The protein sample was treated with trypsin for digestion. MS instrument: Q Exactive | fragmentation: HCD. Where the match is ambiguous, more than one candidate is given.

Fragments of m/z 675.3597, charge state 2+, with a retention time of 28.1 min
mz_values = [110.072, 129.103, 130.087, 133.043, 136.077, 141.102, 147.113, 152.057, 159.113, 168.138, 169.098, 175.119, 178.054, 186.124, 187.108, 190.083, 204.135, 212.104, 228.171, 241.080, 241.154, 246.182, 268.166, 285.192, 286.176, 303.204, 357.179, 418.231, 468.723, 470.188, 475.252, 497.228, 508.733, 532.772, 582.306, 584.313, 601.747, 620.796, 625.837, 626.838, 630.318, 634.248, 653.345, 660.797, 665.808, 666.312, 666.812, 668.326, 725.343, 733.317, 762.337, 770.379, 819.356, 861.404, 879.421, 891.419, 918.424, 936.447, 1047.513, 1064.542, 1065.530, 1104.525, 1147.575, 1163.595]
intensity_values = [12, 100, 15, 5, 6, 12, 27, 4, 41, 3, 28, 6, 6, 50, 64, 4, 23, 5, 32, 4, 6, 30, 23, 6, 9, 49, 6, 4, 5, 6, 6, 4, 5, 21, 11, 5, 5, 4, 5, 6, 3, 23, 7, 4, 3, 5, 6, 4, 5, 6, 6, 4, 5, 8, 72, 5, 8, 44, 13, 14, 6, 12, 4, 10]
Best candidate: SVVKPNSYGD(cam)VK (0.75) / SVVK(cam)PNSYGDVK (0.10) / something else (0.15)
The site of the modification is ambiguous.
Precursor neutral mass: 1348.705 Da
Matched peaks (best match): 129.103 y1-H2O | 187.108 b2 | 936.447 y8 | 159.113 a2 | 228.171 y2-H2O | 246.182 y2 | 169.098 b2-H2O | 147.113 y1 | 268.166 b3-H2O | 532.772 y9 2+ | 130.087 y1-NH3 | 1064.542 y9 | 1047.513 y9-NH3 | 1104.525 b10 | 582.306 y10 2+ | 1163.595 y10 | 286.176 b3 | 918.424 y8-H2O | 475.252 y4 | 136.077 imm Y | 212.104 PN internal | 725.343 y6 | 468.723 y8 2+ | 418.231 y3